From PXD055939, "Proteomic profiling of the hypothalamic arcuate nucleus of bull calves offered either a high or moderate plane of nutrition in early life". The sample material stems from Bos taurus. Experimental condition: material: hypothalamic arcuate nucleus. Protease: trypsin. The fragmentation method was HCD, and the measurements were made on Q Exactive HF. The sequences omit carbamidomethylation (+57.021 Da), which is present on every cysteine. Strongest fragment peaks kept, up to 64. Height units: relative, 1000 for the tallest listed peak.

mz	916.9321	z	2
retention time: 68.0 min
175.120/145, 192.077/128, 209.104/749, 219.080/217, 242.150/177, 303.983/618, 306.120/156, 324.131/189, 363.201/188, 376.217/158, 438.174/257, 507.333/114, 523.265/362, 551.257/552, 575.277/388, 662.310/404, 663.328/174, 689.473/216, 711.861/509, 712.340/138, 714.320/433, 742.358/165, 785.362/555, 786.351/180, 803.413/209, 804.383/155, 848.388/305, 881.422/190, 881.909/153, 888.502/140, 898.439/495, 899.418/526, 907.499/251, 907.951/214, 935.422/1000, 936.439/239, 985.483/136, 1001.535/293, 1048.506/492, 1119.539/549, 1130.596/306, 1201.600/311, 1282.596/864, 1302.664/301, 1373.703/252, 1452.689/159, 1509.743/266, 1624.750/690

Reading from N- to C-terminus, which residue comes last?
Arginine (R)

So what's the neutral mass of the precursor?
The value is 1831.850 Da, the product of (m/z − 1.00728) and 2.

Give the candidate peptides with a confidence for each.
  AHDGGIYAISWSPDSTR: 99%

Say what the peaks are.
935.422 (y8); 1282.596 (y11); 209.104 (b2); 1624.750 (y15); 785.362 (b8); 551.257 (b6); 1119.539 (y10); 898.439 (b9); 1048.506 (y9); 714.320 (b7); 662.310 (y6); 575.277 (y5); 523.265 (a6); 848.388 (y7); 1509.743 (y14); 438.174 (b5); 881.422 (y16 2+); 324.131 (b3); 363.201 (y3); 1452.689 (y13); 306.120 (b3-H2O); 804.383 (y15-NH3 2+); 175.120 (y1); 985.483 (b10)

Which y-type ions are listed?
y1, y3, y5, y6, y7, y8, y9, y10, y11, y13, y14, y15 and y16.

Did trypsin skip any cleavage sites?
No, none.